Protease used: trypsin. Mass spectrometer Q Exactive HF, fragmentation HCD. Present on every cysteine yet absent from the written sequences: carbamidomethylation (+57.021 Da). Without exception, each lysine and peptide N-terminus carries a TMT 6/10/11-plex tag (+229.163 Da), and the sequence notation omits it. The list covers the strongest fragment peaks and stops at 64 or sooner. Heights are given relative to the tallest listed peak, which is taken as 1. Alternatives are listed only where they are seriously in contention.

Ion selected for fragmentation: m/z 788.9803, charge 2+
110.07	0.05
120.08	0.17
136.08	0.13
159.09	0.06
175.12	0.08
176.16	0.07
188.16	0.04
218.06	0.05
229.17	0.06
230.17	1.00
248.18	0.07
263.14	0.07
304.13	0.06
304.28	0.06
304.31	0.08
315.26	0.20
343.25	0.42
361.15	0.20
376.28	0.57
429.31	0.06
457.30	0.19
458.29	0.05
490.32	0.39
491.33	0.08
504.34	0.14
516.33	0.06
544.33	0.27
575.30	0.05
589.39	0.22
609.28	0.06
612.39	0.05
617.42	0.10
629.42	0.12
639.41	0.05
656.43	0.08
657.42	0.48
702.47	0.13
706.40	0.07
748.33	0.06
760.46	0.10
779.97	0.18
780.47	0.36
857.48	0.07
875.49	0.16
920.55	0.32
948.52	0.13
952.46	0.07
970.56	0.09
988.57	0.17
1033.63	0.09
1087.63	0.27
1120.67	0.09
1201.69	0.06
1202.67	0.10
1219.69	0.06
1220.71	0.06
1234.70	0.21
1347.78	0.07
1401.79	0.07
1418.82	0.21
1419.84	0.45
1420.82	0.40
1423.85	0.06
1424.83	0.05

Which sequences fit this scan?
LNSLMSLVNK
P(correct): 99%

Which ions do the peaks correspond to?
y1 (376.28), y2 (490.32), y3 (589.39), y4 (702.47), y6 (920.55), y7 (1033.63), y8 (1120.67), y9 (1234.70), b1 (343.25), b2 (457.30), b3 (544.33), b4 (657.42), b6 (875.49), b7 (988.57), b8 (1087.63), b9 (1201.69), b4-18 (639.41), b6-18 (857.48), b7-18 (970.56), a1 (315.26), a2 (429.31), a3 (516.33), a4 (629.42), p-18(2+) (779.97), p-17(2+) (780.47), intact tag (230.17)

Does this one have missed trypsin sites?
None were missed.